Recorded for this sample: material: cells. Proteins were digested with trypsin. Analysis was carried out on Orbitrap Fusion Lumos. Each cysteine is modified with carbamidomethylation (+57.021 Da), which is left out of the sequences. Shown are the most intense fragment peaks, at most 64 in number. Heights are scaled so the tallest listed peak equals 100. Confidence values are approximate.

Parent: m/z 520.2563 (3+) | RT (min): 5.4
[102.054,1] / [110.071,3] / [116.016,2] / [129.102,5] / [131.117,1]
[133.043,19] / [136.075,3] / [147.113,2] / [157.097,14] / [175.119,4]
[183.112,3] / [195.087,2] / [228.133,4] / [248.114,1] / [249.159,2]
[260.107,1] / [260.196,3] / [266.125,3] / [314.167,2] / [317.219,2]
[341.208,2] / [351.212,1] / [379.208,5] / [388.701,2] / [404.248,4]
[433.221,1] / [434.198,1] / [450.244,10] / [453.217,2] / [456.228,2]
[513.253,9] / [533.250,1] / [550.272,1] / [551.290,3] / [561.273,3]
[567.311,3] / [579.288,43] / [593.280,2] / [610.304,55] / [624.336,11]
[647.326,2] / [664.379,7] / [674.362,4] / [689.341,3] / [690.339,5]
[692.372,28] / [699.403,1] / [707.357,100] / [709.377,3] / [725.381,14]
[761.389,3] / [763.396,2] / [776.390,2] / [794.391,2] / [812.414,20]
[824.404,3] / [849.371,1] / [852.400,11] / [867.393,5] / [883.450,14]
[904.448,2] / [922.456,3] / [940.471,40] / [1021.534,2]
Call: HGALAELCPPGGSHR
Match confidence: secure, 99%
Calculated monoisotopic mass: 1557.7470 Da
Cleavages seen: 11 of 14
Order not fixed by the main ion series: H1-G2, G12-H14
Annotated peaks:
m/z 707.357: y7+
m/z 610.304: y6+
m/z 579.288: b6+
m/z 692.372: b7+
m/z 133.043: imm. C(cam)
m/z 852.400: b8+
m/z 450.244: b5+
m/z 513.253: y5+
m/z 664.379: a7+
m/z 867.393: y8+
m/z 379.208: b4+
m/z 690.339: y7-NH3+
m/z 175.119: y1+
m/z 674.362: b7-H2O+
m/z 551.290: a6+
m/z 266.125: b3+
m/z 689.341: y7-H2O+
m/z 561.273: b6-H2O+
m/z 824.404: a8+
m/z 110.071: imm. H
m/z 593.280: y6-NH3+
m/z 195.087: b2+
m/z 647.326: y12++
m/z 456.228: y4+
m/z 849.371: y8-H2O+
m/z 248.114: b3-H2O+
m/z 102.054: imm. E
m/z 351.212: a4+
m/z 434.198: y8++